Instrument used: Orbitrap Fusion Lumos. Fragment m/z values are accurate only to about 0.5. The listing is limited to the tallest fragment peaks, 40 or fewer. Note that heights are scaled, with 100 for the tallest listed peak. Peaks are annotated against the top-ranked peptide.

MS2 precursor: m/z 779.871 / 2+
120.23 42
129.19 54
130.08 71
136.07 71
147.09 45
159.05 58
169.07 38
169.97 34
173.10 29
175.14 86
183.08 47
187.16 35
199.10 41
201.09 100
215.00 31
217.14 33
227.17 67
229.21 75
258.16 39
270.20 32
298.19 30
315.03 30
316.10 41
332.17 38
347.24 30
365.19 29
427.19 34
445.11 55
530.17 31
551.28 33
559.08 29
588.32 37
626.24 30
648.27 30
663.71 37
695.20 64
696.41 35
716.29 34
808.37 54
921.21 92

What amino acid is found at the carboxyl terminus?
Residue: lysine (K).

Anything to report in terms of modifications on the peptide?
Yes, this peptide carries phosphorylation on T3.

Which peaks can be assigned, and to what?
147.09: y1 +K | 347.24: y3 +SL | 551.28: y5 +TC | 695.20: y7 +GS | 808.37: y8 +L | 229.21: b2 +LD | 427.19: b4-H3PO4 | 201.09: a2 | 921.21: b8 or y9

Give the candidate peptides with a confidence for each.
1) LDT[Phospho]DILLGSTCSLK 90%

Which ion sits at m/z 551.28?
That peak, m/z 551.28, is y5: the last 5 residues (TCSLK), charge 1+.

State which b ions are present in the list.
b2.